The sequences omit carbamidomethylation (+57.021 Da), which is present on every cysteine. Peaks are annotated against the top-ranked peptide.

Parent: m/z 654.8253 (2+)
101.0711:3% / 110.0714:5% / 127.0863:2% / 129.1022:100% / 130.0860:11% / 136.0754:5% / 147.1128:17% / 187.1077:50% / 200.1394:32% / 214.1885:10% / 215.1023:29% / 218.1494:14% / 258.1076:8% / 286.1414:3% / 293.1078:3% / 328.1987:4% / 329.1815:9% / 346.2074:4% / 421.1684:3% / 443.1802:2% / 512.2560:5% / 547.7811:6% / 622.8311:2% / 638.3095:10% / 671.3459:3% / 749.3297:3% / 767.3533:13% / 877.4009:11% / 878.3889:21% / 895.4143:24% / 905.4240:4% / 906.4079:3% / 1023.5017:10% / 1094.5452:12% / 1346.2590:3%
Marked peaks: 147.1128 -> y1 +K, 218.1494 -> y2 +A, 346.2074 -> y3 +Q, 638.3095 -> y5 +YE, 767.3533 -> y6 +E, 895.4143 -> y7 +Q, 1023.5017 -> y8 +K, 512.2560 -> y8^2, 1094.5452 -> y9 +A, 547.7811 -> y9^2, 215.1023 -> b2 +DV, 286.1414 -> b3 +A, 671.3459 -> b6 +KQE, 129.1022 -> y1-H2O, 130.0860 -> y1-NH3, 200.1394 -> y2-H2O, 328.1987 -> y3-H2O, 329.1815 -> y3-NH3, 877.4009 -> y7-H2O, 878.3889 -> y7-NH3, 187.1077 -> a2, 258.1076 -> internal QE, 421.1684 -> internal QEY, 101.0711 -> imm. Q, 136.0754 -> imm. Y
ID: DVAKQEYEQAK
How sure: high
Cleavages seen: 8 of 10 | From protein: Uncharacterized protein (DPMN_117771, A0A9D4JPL9) | Residues: 95-105 | Organism: Dreissena polymorpha | Neutral mass: 1307.636 Da

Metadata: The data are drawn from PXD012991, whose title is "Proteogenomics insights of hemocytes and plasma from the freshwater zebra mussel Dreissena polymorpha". Origin (species): Dreissena polymorpha. Digest: trypsin. MS used: Q Exactive.